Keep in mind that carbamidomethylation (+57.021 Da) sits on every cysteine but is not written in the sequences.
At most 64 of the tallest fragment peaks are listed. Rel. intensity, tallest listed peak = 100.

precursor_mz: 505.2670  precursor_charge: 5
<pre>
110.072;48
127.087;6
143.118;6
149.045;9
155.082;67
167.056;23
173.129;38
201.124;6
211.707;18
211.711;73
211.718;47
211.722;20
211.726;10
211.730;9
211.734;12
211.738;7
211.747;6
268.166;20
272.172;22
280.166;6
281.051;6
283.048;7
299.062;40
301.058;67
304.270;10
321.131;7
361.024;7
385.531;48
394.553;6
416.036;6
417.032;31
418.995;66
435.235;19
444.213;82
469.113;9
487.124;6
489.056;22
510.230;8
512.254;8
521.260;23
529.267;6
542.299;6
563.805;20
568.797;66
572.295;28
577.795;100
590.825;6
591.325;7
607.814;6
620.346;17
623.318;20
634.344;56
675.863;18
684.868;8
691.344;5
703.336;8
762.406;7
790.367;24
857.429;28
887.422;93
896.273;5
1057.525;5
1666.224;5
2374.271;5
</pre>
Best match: SLDGHLPHPSLITPGLPSMHYPR - 0.99
PTMs: none
Chemical formula: C114H176N32O31S
Calculated mass: 2521.2900 Da
Share of listed intensity explained: 48%
Source protein: Autism susceptibility gene 2 protein (AUTS2, Q8WXX7)
Matched peaks:
<pre>
110.072;48 = imm H
127.087;6 = internal PG-CO
143.118;6 = ?
149.045;9 = ?
155.082;67 = internal PG
167.056;23 = ?
173.129;38 = a2
201.124;6 = b2
211.707;18 = ?
211.711;73 = ?
211.718;47 = ?
211.722;20 = ?
211.726;10 = ?
211.730;9 = ?
211.734;12 = ?
211.738;7 = ?
211.747;6 = ?
268.166;20 = internal PGL
272.172;22 = y2
280.166;6 = ?
281.051;6 = ?
283.048;7 = ?
299.062;40 = ?
301.058;67 = ?
304.270;10 = ?
321.131;7 = ?
361.024;7 = ?
385.531;48 = ?
394.553;6 = ?
416.036;6 = ?
417.032;31 = ?
418.995;66 = ?
435.235;19 = y3
444.213;82 = y7²⁺
469.113;9 = ?
487.124;6 = ?
489.056;22 = ?
510.230;8 = b5
512.254;8 = b10-H2O²⁺
521.260;23 = b10²⁺
529.267;6 = y9²⁺
542.299;6 = ?
563.805;20 = ?
568.797;66 = b11-H2O²⁺
572.295;28 = y4
577.795;100 = ?
590.825;6 = ?
591.325;7 = ?
607.814;6 = ?
620.346;17 = ?
623.318;20 = b6
634.344;56 = b12²⁺
675.863;18 = b13-H2O²⁺
684.868;8 = b13²⁺
691.344;5 = ?
703.336;8 = y5
762.406;7 = ?
790.367;24 = y6
857.429;28 = b8
887.422;93 = y7
896.273;5 = ?
1057.525;5 = y9
1666.224;5 = ?
2374.271;5 = ?
</pre>

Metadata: The sample derives from Homo sapiens. Experimental condition: strain: U2OS; material: cells; extract: SUMO-modified peptides enriched; method: Q Exactive HF, fractionated; fraction: fraction 6. Precursor fragmentation: HCD.